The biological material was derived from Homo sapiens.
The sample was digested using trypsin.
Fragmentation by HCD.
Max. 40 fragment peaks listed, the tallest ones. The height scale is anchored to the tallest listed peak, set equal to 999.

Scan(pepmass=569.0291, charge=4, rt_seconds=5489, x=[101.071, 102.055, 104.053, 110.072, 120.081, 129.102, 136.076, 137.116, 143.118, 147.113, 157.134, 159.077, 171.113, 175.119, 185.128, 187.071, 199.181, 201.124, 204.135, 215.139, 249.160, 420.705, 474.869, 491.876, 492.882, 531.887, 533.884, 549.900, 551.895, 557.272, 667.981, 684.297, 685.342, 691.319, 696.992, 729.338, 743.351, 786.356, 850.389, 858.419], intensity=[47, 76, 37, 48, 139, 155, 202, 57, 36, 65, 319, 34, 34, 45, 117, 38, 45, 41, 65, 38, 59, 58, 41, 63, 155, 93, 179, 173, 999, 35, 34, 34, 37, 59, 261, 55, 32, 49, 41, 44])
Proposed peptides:
1. ALSSSKQSSSSRDDNMFQIGK: 90%
PTMs: none
Chemical formula: C92H153N29O36S
Explained intensity: 32%
Order not fixed by the main ion series: A1-L2, S4-K6, S8-I19
Fragment matches: 147.11 = y1 | 204.14 = y2 | 786.36 = y14^2 | 850.39 = y15^2 | 667.98 = y18^3 | 696.99 = y19^3 | 185.13 = b2 | 129.10 = y1-H2O | 157.13 = a2 | 101.07 = Imm-Q | 104.05 = Imm-M | 120.08 = Imm-F